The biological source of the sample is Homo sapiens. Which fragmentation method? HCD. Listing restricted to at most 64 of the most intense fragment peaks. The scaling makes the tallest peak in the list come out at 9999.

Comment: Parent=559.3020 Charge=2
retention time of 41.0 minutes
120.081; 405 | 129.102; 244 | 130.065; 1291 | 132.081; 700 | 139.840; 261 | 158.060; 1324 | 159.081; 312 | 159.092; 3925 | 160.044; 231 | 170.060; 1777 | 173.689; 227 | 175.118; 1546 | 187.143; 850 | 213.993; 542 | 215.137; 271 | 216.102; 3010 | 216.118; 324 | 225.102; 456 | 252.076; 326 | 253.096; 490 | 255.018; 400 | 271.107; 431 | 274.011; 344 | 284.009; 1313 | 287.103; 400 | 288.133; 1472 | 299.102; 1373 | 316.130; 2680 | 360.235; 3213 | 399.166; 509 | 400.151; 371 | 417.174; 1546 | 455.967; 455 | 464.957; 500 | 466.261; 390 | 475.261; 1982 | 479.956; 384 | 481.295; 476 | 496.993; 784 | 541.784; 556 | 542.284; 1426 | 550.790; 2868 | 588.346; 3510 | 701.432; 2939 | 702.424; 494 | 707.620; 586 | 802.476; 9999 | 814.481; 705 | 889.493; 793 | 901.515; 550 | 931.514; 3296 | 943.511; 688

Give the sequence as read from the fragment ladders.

The precursor, m/z 559.3020 with charge state 2+, has neutral mass 1116.589 Da.

y series, reading in from the C-terminus, initial value water plus a proton (19.018):
y1 175.118: +156.100 = R
y3 360.235: +185.117 = a gap, perhaps G + K
y4 475.261: +115.026 = D
y5 588.346: +113.085 = L/I
y6 701.432: +113.086 = L/I
y7 802.476: +101.044 = T
y8 931.514: +129.038 = E
Intact peptide (MH+) less the final y ion: 186.08 = W

b-ion ladder, read starting at the N-terminus, from a single proton (1.007):
b2 316.130: +315.123 = a gap, perhaps E + W
b3 417.174: +101.044 = T

Together the steps give WETLLD[gap 185.117]R, with each open stretch written as its mass. L = Leu or Ile.

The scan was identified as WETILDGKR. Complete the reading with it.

185.117 = GK (calculated 185.116)
Its calculated mass is 1116.593 Da, and the precursor gives 1116.589.

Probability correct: 0.99
Assigned peaks:
- 159.092: immonium W
- 175.118: y1
- 187.143: internal TI-CO
- 215.137: internal TI
- 288.133: a2
- 316.130: b2
- 360.235: y3
- 399.166: b3-H2O
- 417.174: b3
- 466.261: y8^2
- 475.261: y4
- 550.790: prec-NH3^2
- 588.346: y5
- 701.432: y6
- 802.476: y7
- 931.514: y8